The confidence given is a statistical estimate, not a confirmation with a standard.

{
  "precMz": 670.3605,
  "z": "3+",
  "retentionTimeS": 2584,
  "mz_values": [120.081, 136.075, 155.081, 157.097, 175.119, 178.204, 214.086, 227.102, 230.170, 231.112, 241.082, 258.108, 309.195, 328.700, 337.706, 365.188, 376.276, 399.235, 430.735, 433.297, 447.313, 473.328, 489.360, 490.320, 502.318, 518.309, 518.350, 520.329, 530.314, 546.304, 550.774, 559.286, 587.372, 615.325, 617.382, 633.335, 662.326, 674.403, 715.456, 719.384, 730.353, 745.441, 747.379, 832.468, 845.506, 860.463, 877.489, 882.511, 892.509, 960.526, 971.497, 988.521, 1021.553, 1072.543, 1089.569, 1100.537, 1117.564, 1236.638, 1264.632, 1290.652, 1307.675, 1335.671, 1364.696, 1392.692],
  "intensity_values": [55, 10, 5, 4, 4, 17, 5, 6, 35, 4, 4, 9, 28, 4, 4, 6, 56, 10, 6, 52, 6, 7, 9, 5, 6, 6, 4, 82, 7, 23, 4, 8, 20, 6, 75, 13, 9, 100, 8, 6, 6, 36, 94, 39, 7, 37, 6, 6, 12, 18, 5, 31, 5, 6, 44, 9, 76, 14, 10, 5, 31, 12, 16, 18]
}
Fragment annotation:
- y1 +K[+229.1629], 376.276
- y2 +G, 433.297
- y3 +S, 520.329
- y4 +P, 617.382
- y4^2+, 309.195
- y5 +G, 674.403
- y5^2+, 337.706
- y6 +A, 745.441
- y7 +F, 892.509
- y8 +E, 1021.553
- b3 +REL, 399.235
- b4 +F, 546.304
- b5 +S, 633.335
- b6 +N, 747.379
- b7 +L, 860.463
- b7^2+, 430.735
- b8 +Q, 988.521
- b9 +E, 1117.564
- b9^2+, 559.286
- b10 +F, 1264.632
- b11 +A, 1335.671
- b12 +G, 1392.692
- y3-H2O, 502.318
- y5-H2O^2+, 328.700
- b5-H2O, 615.325
- b6-NH3, 730.353
- b6-H2O^2+, 365.188
- b8-NH3, 971.497
- b9-NH3, 1100.537
- b9-NH3^2+, 550.774
- a4, 518.309
- a6, 719.384
- a7, 832.468
- a8, 960.526
- a9, 1089.569
- a10, 1236.638
- a11, 1307.675
- a12, 1364.696
- GP internal, 155.081
- QE internal, 258.108
- imm(F), 120.081
- whole tag, 230.170
Peptide call: RELFSNLQEFAGPSGK[+229.1629]
Assignment confidence: 99%
PTMs: a TMT 6/10/11-plex tag on K16; Backbone bonds with an ion: 13 of 15; Observed mass: 2008.060 Da

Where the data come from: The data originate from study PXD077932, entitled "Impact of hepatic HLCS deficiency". The sample was sourced from Mus musculus. Sample details: run type: fraction series; material: liver; genotype: Hlcs floxed; time: 24 h fasted; tmt mix: eGFP-injected control and iCre-injected Hlcs liver knockout; fraction: 1. Protease used: trypsin. The peptide ions were fragmented by HCD; the mass spectrometer was Orbitrap Fusion Lumos.